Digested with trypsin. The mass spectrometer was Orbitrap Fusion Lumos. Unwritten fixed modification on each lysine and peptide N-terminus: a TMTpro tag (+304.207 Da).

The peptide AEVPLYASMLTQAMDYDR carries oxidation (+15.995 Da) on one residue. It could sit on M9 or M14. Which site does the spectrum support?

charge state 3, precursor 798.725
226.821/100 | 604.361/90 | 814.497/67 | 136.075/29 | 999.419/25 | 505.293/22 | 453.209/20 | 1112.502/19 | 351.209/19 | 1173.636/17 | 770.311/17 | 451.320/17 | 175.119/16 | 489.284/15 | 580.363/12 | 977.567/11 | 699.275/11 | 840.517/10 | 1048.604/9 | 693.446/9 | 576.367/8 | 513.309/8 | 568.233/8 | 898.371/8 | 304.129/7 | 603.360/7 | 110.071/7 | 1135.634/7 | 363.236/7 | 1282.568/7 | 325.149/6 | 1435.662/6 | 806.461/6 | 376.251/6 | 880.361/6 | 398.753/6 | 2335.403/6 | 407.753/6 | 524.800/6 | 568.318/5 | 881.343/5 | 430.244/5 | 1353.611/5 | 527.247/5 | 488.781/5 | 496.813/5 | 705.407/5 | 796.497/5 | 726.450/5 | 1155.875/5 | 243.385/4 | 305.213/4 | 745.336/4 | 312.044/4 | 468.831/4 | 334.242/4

Fits M9, not M14: y6 at 770.311, y8 at 999.419 and y9 at 1112.502. M9 bears the modification, and the peptide is AEVPLYASM[Oxidation]LTQAMDYDR.

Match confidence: near certain
Matched peaks: y1 +R = 175.119, y3 +YD = 453.209, y4 +D = 568.233, y5 +M = 699.275, y6 +A = 770.311, y7 +Q = 898.371, y8 +T = 999.419, y9 +L = 1112.502, b1 +A = 376.251, b2 +E = 505.293, b3 +V = 604.361, b5 +PL = 814.497, b6 +Y = 977.567, b7 +A = 1048.604, b8 +S = 1135.634, y7-18 = 880.361, y7-17 = 881.343, y11-64 = 1282.568, y12-64 = 1353.611, a3 = 576.367, Y immonium = 136.075, whole tag = 305.213